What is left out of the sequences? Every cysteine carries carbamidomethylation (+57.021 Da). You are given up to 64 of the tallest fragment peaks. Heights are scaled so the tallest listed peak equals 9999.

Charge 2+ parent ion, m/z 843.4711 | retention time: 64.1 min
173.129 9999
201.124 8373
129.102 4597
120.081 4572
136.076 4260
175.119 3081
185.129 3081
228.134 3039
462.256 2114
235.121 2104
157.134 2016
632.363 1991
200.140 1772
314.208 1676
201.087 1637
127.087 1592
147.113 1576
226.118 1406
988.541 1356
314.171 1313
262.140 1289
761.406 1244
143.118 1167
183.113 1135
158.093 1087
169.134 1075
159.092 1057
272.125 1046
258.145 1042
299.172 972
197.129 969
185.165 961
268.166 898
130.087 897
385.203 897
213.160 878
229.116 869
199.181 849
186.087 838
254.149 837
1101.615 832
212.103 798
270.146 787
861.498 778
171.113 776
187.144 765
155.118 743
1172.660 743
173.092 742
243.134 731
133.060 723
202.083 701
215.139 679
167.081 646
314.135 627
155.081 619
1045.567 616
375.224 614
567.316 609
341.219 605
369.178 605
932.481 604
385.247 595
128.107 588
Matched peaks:
y1	147.11
y2	262.14
y3	375.22
y4	462.26
y6	632.36
y7	761.41
y9	988.54
y10	1101.62
y11	1172.66
b2	201.12
b3	314.21
b4	385.25
y1-H2O	129.10
y1-NH3	130.09
b2-H2O	183.11
b6-H2O	567.32
a2	173.13
int GLS	258.15
int AEA	272.13
int AIN	299.17
int LAE	314.17
int INI	341.22
Sequence: TVLAEAINIEGLSLDK
P(correct): 99%
Alternatives: none found
Elemental formula: C74H128N18O26; Calculated monoisotopic mass: 1684.9247 Da; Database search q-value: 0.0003

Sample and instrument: Proteins were digested with trypsin. Frag. method: HCD.